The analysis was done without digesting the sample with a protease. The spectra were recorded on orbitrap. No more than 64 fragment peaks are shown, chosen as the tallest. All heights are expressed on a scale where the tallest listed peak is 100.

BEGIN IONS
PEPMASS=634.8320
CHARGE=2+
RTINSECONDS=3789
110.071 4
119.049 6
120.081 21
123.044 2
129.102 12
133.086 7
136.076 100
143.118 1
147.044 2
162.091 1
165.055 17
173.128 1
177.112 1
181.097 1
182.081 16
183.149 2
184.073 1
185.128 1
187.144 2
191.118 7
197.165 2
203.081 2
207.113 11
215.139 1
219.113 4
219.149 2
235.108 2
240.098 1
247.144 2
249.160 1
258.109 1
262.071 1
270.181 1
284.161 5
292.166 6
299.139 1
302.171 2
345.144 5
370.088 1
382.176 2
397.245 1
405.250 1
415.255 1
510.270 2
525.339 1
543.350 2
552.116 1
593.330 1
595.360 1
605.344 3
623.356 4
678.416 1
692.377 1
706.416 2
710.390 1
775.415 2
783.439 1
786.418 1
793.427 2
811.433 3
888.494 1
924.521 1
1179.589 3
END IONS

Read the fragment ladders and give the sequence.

Converting the precursor at m/z 634.8320 (2+) to neutral mass gives 1267.649 Da.

b ladder, starting at 1.007 for a proton, read from the N-terminus:
b2 219.113: +218.106 = maybe A + F; order not shown
b3 382.176: +163.063 = Y
b4 510.270: +128.094 = K
b5 623.356: +113.086 = L/I
b6 710.390: +87.034 = S
b7 811.433: +101.043 = T
b8 924.521: +113.088 = L/I
From the last b ion to the whole peptide (MH+ - H2O): 326.13 = perhaps Y + Y

From these steps alone: [gap 218.106]YKLSTL[gap 326.13]. Each L may be isoleucine.

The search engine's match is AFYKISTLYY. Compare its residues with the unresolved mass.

218.106: AF, 218.106 by calculation
326.13: YY, 326.127 by calculation
Its calculated mass is 1267.649 Da, and the precursor gives 1267.649.

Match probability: 99%
Peak annotations: 182.081: y1, 345.144: y2, 219.113: b2, 382.176: b3, 510.270: b4, 623.356: b5, 710.390: b6, 811.433: b7, 924.521: b8, 605.344: b5-18, 692.377: b6-18, 793.427: b7-18, 191.118: a2, 595.360: a5, 783.439: a7, 187.144: internal TL-28, 215.139: internal TL, 284.161: internal IST-18, 292.166: internal YK, 302.171: internal IST, 405.250: internal YKI, 415.255: internal ISTL, 120.081: F immonium, 136.076: Y immonium